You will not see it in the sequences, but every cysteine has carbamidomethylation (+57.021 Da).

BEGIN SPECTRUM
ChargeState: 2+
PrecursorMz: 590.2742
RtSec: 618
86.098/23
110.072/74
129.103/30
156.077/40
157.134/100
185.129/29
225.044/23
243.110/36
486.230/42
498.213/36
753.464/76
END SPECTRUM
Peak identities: 86.098 -> Imm-L/I, 110.072 -> Imm-H, 156.077 -> y1, 157.134 -> a2, 185.129 -> b2, 243.110 -> y2, 486.230 -> y4, 498.213 -> y8²⁺
Sequence: ALDEQHKDSH (0.90)
Modifications: none
Molecular formula: C48H74N16O19
Theoretical neutral mass: 1178.5316 Da
Error: +1.9 ppm
Backbone bonds with an ion: 4 of 9
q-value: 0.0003
Measured neutral mass: 1178.534 Da

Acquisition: Organism(s): Pseudomonas aeruginosa PAO1. The peptides result from digestion with trypsin. Instrument for these spectra: Q Exactive.